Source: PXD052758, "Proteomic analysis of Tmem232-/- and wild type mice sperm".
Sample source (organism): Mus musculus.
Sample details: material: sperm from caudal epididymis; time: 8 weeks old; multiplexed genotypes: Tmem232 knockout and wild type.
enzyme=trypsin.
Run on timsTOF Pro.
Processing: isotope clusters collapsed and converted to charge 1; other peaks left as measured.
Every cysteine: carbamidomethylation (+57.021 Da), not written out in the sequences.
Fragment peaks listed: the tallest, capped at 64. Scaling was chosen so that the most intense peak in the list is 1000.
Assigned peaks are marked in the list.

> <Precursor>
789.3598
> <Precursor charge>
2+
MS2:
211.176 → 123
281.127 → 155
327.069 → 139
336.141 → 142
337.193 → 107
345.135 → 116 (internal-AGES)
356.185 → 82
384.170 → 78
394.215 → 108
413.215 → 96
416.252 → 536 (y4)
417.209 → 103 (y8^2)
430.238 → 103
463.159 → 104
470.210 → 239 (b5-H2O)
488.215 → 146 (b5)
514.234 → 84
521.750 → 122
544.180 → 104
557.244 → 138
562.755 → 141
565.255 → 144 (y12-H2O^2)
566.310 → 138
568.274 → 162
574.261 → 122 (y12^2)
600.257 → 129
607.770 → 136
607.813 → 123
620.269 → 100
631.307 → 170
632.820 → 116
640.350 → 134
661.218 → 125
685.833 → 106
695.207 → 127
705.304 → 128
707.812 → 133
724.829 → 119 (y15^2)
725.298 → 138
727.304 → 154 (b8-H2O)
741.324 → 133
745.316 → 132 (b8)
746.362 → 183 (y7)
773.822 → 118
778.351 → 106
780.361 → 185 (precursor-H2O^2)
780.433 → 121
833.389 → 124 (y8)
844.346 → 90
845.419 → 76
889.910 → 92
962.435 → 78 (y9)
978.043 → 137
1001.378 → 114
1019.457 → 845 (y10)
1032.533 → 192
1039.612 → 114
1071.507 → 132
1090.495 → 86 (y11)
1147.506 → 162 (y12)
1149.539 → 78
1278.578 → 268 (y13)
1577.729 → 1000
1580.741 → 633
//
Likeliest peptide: EGLMGAGESSQDPATK (99%)
Error: +0.7 ppm
Matched intensity: 35%
Backbone bonds with an ion: 9 of 15
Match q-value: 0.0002
Order not shown by the fragments: G2-L3, S10-D12, P13-K16